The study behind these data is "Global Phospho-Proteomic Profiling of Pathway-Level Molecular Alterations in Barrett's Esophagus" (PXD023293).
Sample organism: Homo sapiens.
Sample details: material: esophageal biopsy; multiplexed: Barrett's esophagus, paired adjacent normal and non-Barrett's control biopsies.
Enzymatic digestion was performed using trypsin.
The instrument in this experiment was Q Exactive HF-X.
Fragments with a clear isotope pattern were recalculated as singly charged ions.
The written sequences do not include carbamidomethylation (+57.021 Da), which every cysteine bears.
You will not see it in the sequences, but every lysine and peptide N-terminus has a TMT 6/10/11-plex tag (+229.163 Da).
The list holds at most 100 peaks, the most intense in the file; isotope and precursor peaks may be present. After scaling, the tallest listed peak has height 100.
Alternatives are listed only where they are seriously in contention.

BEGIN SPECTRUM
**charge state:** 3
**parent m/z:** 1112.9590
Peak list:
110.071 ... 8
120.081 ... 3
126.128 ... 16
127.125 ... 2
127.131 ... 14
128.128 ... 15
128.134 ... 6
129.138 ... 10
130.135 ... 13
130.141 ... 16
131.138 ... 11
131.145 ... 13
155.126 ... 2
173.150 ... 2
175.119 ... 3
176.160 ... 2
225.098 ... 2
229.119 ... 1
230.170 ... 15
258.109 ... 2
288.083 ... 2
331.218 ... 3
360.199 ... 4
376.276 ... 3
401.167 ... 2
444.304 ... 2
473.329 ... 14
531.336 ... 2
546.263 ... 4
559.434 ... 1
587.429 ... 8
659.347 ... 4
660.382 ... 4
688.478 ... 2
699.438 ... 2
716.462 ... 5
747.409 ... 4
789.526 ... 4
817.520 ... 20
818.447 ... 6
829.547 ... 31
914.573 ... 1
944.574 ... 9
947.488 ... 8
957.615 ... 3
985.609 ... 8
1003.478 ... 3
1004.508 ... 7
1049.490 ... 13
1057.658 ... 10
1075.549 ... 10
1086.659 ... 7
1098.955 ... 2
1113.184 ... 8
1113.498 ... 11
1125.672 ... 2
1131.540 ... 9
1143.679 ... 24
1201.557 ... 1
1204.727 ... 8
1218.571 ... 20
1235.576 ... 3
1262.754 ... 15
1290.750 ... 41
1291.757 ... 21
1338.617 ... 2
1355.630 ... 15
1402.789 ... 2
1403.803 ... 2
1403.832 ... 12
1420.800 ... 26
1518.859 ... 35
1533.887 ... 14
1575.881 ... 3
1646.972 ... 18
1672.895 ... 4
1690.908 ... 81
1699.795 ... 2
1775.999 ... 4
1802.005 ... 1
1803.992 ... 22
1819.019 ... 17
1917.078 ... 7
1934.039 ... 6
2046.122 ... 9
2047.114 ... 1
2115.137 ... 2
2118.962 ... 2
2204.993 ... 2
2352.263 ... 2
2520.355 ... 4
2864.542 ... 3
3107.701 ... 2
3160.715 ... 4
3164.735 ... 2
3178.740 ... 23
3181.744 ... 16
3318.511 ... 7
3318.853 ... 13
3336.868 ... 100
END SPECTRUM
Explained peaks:
376.276 → y_1
473.329 → y_2
716.462 → y_4
829.547 → y_5
944.574 → y_6
1057.658 → y_7
1204.727 → y_8
1420.800 → y_10
1533.887 → y_11
1646.972 → y_12
1819.019 → y_14
1934.039 → y_15
2352.263 → y_19
2520.355 → y_21
587.429 → b_1
688.478 → b_2
817.520 → b_3
914.573 → b_4
985.609 → b_5
1086.659 → b_6
1143.679 → b_7
1290.750 → b_8
1403.832 → b_9
1518.859 → b_10
1575.881 → b_11
1690.908 → b_12
1803.992 → b_13
1917.078 → b_14
2046.122 → b_15
2864.542 → b_22
699.438 → y_4-NH3
1402.789 → y_10-H2O
1802.005 → y_14-NH3
1125.672 → b_7-H2O
1672.895 → b_12-H2O
2115.137 → b_16-H2O
559.434 → a_1
789.526 → a_3
957.615 → a_5
1262.754 → a_8
1775.999 → a_13
3336.868 → parent
229.119 → internal ID
288.083 → internal DGD
401.167 → internal IDGD
120.081 → imm. F
230.170 → intact tag
126.128 → reporter ion
127.125 → reporter ion
127.131 → reporter ion
128.128 → reporter ion
128.134 → reporter ion
129.138 → reporter ion
130.135 → reporter ion
130.141 → reporter ion
131.138 → reporter ion
131.145 → reporter ion
1291.757 → b_8 iso1
1403.803 → y_10-H2O iso1
2047.114 → b_15 iso1
Peptide: KTEPATGFIDGDLIESFLDISRPK (99%)
Formula: C143[13C]12H249N32[15N]3O45
Error: -1.0 ppm
Bond coverage: 22 of 23
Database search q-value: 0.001
Source protein: DNA damage-binding protein 1 (DDB1, Q16531)
Protein positions: 1081-1104
Protein's organism: Homo sapiens
Order not shown by the fragments: S21-R22